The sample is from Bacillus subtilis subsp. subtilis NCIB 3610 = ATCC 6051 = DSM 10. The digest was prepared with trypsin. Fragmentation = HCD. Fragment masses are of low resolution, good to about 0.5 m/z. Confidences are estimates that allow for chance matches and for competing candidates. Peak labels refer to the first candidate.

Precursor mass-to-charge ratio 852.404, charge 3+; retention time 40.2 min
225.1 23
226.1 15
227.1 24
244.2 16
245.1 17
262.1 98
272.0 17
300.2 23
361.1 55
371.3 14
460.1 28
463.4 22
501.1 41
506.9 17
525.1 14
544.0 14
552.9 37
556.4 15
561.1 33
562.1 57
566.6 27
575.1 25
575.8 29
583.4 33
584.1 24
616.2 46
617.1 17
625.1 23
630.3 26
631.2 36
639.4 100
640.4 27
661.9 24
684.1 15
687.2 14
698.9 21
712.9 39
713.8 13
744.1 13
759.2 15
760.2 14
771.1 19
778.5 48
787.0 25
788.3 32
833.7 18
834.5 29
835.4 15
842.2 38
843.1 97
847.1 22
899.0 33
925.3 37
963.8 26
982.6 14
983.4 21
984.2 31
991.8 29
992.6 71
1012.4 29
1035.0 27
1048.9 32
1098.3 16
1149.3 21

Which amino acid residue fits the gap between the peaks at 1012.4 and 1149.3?
That is a gap of 136.9, so it matches histidine (H) (residue mass 137.1).

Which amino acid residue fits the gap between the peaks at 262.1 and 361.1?
The spacing of 99.0 matches valine (V), whose residue mass is 99.1.

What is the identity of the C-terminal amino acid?
That is lysine (K).

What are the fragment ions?
262.1: y2, 272.0: b2, 361.1: y3, 460.1: y4, 463.4: b8²⁺, 501.1: b4, 506.9: b9²⁺, 562.1: b14³⁺, 575.1: b10²⁺, 616.2: b5, 617.1: b5 isotope, 630.3: y6, 639.4: b11²⁺, 687.2: b6, 712.9: b12²⁺, 759.2: y7, 778.5: b13²⁺, 788.3: b7, 842.2: b14²⁺, 899.0: b15²⁺, 925.3: b8, 963.8: b16²⁺, 991.8: b17²⁺, 1012.4: b9, 1048.9: b18²⁺, 1098.3: b19²⁺, 1149.3: b10

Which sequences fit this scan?
1) RDNDDATHSHQFMQIEGLVVDK - 0.99

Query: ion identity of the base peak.
Ion: b11²⁺. m/z: 639.4. Corresponds to the first 11 residues (RDNDDATHSHQ), charge 2+.

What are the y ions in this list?
y2, y3, y4, y6 and y7.

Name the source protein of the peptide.
Phenylalanine--tRNA ligase alpha subunit (pheS, P17921), residues 199 to 220.

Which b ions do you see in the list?
b2, b4, b5, b6, b7, b8, b9, b10, b11, b12, b13, b14, b15, b16, b17, b18 and b19.